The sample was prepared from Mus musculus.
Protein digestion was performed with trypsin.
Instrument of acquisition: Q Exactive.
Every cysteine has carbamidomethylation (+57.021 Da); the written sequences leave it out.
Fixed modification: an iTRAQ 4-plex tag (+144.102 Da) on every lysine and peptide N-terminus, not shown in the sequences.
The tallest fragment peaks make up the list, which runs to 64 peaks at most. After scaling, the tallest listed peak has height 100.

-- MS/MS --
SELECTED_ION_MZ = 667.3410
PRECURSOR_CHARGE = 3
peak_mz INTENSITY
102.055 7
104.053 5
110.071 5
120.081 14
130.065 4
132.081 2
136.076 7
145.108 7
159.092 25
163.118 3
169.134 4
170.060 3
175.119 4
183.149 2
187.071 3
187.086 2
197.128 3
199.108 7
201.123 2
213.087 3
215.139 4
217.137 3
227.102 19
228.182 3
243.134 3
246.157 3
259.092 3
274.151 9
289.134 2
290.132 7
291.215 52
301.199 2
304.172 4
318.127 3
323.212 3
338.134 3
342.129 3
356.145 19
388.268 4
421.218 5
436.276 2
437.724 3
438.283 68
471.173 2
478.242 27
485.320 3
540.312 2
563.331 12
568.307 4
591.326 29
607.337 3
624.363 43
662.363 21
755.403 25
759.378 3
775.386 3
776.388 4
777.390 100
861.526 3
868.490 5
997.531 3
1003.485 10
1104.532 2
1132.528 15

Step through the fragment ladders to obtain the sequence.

The precursor is at m/z 667.3410, its charge is 3+, and its neutral mass is 1999.001 Da.

With water plus a proton (19.018) as the starting point, the y ladder from the C-terminus reads:
y1 291.215: +272.197 = K(+144.10)
y2 438.283: +147.068 = F
y3 624.363: +186.080 = W
y4 755.403: +131.040 = M
y5 868.490: +113.087 = L/I
y6 997.531: +129.041 = E
Mass difference, last y ion to MH+: 1002.48 = a stretch of undetermined residues

b series, reading in from the N-terminus, initial value a proton (1.007):
b1 274.151: +273.144 = E with the terminal +144.10
b2 421.218: +147.067 = F
b3 478.242: +57.024 = G
b4 591.326: +113.084 = L/I
b5 662.363: +71.037 = A
b6 777.390: +115.027 = D
b8 1003.485: +226.095 = a gap that fits E + P (order open)
b9 1132.528: +129.043 = E

These singly charged ions give only part of the sequence: EFGLAD{226.095}ELMWFK. Any L could be I.

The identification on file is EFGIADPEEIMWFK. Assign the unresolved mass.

226.095 = PE (calculated 226.095)
Whole peptide: calculated 1999.000 Da, measured 1999.001.

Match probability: 0.99
Identified fragments: 291.215 (y1) | 438.283 (y2) | 624.363 (y3) | 755.403 (y4) | 868.490 (y5) | 997.531 (y6) | 274.151 (b1) | 421.218 (b2) | 478.242 (b3) | 591.326 (b4) | 662.363 (b5) | 777.390 (b6) | 1003.485 (b8) | 1132.528 (b9) | 607.337 (y3-NH3) | 304.172 (y3-NH3^2) | 759.378 (b6-H2O) | 246.157 (a1) | 563.331 (a4) | 1104.532 (a9) | 187.071 (internal AD) | 199.108 (internal PE-CO) | 213.087 (internal DP) | 215.139 (internal EI-CO) | 227.102 (internal PE) | 243.134 (internal EI) | 259.092 (internal EE) | 290.132 (internal MW-CO) | 318.127 (internal MW) | 338.134 (internal PEE-H2O) | 342.129 (internal DPE) | 356.145 (internal PEE) | 471.173 (internal DPEE) | 102.055 (imm. E) | 104.053 (imm. M) | 120.081 (imm. F) | 159.092 (imm. W) | 145.108 (whole tag)